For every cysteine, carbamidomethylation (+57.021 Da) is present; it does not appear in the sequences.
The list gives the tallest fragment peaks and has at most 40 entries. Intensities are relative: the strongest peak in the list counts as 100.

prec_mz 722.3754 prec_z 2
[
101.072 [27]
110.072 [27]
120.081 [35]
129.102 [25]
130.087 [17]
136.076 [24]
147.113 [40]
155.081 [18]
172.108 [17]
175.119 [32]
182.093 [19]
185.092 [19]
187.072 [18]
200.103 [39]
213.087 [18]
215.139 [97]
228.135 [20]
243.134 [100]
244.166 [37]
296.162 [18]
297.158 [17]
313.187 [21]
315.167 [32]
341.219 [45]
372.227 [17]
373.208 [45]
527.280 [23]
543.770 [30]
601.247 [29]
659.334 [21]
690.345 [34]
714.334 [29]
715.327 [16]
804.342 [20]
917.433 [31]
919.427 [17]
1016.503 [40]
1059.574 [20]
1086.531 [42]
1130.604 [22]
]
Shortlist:
1) ISNIVINDDVADR	90%
Modifications: none
Theoretical neutral mass: 1442.7365 Da
Precursor error: -0.2 ppm
Intensity explained: 14%
Backbone bonds with an ion: 5 of 12
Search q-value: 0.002
Observed mass: 1442.736 Da
Order not shown by the fragments: I1-N3, N7-D12
Assigned peaks: y1 +R = 175.119 | y7 = 804.342 | y8 +I = 917.433 | y9 +V = 1016.503 | b3 +ISN = 315.167 | b3-18 = 297.158

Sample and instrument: Digestion protease: trypsin. Fragmentation = HCD.